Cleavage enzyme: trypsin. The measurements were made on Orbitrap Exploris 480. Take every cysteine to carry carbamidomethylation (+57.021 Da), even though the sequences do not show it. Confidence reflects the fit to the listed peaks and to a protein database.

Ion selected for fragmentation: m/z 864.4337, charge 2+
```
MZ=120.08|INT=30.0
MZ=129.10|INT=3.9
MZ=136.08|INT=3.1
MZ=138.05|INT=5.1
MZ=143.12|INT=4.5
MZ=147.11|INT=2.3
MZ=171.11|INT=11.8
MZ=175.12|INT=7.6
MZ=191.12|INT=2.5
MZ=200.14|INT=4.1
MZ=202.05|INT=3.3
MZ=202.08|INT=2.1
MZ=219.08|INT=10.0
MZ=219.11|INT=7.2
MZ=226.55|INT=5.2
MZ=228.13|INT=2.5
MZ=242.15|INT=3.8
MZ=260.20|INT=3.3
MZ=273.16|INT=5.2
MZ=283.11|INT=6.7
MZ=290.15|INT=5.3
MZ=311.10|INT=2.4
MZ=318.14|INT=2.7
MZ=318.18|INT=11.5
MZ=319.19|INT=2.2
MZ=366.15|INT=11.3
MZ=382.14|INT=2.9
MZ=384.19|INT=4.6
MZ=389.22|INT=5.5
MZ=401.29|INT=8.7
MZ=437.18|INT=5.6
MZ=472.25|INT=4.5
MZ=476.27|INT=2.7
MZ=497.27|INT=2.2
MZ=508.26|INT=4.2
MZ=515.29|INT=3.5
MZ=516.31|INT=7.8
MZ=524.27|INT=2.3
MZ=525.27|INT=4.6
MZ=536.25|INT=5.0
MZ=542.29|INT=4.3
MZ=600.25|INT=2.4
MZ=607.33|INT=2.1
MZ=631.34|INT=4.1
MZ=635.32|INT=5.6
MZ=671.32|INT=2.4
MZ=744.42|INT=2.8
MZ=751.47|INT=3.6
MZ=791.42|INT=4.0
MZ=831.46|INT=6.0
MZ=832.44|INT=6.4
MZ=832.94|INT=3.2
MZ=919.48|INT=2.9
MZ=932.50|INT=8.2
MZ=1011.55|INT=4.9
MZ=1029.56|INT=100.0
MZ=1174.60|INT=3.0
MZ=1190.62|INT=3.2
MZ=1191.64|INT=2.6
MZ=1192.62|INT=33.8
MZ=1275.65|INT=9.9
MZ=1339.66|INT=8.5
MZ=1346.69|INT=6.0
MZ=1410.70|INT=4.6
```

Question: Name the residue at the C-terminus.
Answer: Arginine (R).

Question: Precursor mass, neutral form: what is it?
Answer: 1726.853 Da, obtained as 2 × (m/z − 1.00728).

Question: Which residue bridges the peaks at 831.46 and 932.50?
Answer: Observed 101.04, residue mass 101.05, matched to threonine (T).

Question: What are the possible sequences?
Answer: VAFAM(ox)YPTSIDDLLR
Match probability: 99%

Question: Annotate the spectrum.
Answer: 175.12 = y(1) | 401.29 = y(3) | 516.31 = y(4) | 631.34 = y(5) | 744.42 = y(6) | 831.46 = y(7) | 932.50 = y(8) | 1029.56 = y(9) | 515.29 = y(9)²⁺ | 1192.62 = y(10) | 1339.66 = y(11) | 1410.70 = y(12) | 171.11 = b(2) | 318.18 = b(3) | 536.25 = b(5) | 1011.55 = y(9)-H2O | 1174.60 = y(10)-H2O | 1275.65 = y(11)-CH4SO | 1346.69 = y(12)-CH4SO | 472.25 = b(5)-CH4SO | 635.32 = b(6)-CH4SO | 143.12 = a(2) | 508.26 = a(5) | 191.12 = int AF-CO | 219.08 = int AM(ox) | 219.11 = int AF | 283.11 = int M(ox)Y-CO | 290.15 = int AFA | 311.10 = int M(ox)Y | 366.15 = int FAM(ox) | 120.08 = imm(F) | 136.08 = imm(Y)

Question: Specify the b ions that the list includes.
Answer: b2, b3 and b5.

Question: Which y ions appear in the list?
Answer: y1, y3, y4, y5, y6, y7, y8, y9, y10, y11 and y12.

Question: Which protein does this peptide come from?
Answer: DUF1015 domain-containing protein (Ferpe_0324, H9UAC2), residues 369 to 383.